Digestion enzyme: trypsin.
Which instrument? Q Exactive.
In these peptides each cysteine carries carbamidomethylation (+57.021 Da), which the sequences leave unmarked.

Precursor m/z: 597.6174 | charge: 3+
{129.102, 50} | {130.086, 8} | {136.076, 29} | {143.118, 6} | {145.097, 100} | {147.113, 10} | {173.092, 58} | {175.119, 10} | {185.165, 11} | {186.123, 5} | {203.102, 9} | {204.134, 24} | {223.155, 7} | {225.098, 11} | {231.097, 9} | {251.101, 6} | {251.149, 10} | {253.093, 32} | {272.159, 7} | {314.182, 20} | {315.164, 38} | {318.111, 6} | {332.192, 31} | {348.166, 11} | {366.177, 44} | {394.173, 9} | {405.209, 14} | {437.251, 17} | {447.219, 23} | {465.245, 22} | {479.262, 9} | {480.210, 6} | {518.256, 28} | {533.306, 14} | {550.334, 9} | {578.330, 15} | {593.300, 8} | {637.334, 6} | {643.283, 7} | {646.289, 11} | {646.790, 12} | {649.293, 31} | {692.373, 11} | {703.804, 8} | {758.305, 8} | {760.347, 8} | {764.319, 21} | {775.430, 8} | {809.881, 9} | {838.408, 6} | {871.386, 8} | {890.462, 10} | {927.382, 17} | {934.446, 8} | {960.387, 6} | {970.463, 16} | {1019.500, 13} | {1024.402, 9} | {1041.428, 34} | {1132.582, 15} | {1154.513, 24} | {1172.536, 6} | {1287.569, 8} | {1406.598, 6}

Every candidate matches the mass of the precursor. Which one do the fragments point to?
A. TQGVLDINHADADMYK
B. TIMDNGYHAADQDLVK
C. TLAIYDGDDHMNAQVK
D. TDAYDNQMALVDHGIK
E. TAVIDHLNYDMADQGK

Option: E; peptide: TAVIDHLNYDMADQGK.

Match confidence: very high
Peak annotations: 129.10 -> y(1)-H2O | 130.09 -> y(1)-NH3 | 136.08 -> immonium Y | 145.10 -> a(2) | 147.11 -> y(1) | 173.09 -> b(2) | 186.12 -> y(2)-H2O | 204.13 -> y(2) | 223.16 -> int. HL-CO | 225.10 -> int. DH-CO | 251.15 -> int. HL | 253.09 -> int. DH | 272.16 -> b(3) | 314.18 -> y(3)-H2O | 315.16 -> y(3)-NH3 | 318.11 -> int. DMA | 332.19 -> y(3) | 366.18 -> int. IDH | 447.22 -> y(4) | 465.25 -> int. VIDH | 479.26 -> int. IDHL | 518.26 -> y(5) | 637.33 -> b(6) | 646.29 -> y(11)(2+) | 646.79 -> y(11)(2+) isotope | 649.29 -> y(6) | 703.80 -> y(12)(2+) | 760.35 -> y(13)(2+) | 764.32 -> y(7) | 809.88 -> y(14)(2+) | 927.38 -> y(8) | 1024.40 -> y(9)-NH3 | 1041.43 -> y(9) | 1154.51 -> y(10) | 1406.60 -> y(12)